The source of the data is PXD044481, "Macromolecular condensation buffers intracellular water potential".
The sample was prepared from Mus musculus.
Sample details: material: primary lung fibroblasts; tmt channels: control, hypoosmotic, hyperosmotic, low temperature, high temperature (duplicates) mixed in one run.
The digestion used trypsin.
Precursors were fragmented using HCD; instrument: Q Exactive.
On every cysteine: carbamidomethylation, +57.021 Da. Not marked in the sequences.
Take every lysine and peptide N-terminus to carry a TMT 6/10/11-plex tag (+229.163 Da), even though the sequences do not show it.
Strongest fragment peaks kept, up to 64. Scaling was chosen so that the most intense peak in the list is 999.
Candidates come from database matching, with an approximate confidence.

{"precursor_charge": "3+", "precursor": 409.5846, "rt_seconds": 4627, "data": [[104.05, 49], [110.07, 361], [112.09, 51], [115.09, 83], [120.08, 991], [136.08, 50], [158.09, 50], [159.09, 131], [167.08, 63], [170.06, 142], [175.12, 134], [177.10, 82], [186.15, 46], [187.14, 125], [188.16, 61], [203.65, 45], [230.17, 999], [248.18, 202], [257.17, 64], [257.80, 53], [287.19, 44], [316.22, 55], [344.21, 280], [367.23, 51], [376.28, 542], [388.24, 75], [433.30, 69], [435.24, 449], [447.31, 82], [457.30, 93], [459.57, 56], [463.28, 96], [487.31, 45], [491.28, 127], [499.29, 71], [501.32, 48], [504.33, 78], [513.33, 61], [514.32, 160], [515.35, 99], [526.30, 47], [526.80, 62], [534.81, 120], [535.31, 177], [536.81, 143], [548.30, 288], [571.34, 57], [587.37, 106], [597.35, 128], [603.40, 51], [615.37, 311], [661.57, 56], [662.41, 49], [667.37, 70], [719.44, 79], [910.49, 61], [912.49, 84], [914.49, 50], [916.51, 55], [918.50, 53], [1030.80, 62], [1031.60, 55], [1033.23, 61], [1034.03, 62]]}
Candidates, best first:
* GGFGFRK (prob. 95%)
Calculated mass: 1225.7337 Da
Precursor error: -1.4 ppm
Observed mass: 1225.732 Da
Residues the ladder does not order: F5-R6
Fragment annotation: 112.09 is immonium R-NH3, 120.08 is immonium F, 230.17 is whole tag, 287.19 is b1, 316.22 is a2, 344.21 is b2, 376.28 is y1, 463.28 is a3, 491.28 is b3, 515.35 is y2-NH3, 548.30 is b4, 662.41 is y3-NH3, 719.44 is y4-NH3